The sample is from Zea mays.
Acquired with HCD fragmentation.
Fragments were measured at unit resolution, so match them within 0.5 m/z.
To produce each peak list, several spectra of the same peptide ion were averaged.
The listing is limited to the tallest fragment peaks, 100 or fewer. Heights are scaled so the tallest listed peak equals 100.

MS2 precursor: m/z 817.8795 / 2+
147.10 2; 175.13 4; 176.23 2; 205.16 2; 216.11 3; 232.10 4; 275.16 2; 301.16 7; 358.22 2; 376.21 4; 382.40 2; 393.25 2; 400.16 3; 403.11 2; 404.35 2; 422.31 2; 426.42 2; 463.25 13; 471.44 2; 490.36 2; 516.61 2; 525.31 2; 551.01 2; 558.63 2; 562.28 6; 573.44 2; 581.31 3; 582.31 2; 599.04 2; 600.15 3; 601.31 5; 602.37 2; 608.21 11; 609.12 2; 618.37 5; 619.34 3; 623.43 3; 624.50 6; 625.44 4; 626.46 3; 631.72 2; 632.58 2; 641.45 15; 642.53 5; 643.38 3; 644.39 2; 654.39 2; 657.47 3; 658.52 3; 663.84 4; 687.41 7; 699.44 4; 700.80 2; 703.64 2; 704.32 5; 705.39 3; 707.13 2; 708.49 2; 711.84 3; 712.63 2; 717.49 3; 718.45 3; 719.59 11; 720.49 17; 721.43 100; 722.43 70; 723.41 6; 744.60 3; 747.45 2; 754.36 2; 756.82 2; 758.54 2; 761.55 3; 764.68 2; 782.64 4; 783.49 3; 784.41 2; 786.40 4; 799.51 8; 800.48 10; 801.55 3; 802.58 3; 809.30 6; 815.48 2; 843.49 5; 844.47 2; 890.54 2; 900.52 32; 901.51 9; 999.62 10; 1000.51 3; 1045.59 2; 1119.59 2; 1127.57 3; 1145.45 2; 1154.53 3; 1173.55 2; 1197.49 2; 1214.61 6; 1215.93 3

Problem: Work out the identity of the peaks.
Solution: y(1) at 175.13; y(2) at 232.10; y(4) at 376.21; y(5) at 463.25; y(6) at 562.28; y(7) at 699.44; y(8) at 786.40; y(9) at 843.49; y(10) at 900.52; y(11) at 999.62; y(12) at 1127.57; y(13) at 1214.61; y(3)-18 at 301.16; b(4)-18 at 403.11; b(6)-18 at 618.37; b(12)-18 at 1154.53; a(4) at 393.25; a(6) or y(13)^2+ at 608.21; y(9) M+1 at 844.47; y(10) M+1 at 901.51; y(11) M+1 at 1000.51

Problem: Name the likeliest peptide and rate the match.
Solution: {"FGSESQVGGSHVSGSGR": "almost certain, 99%"}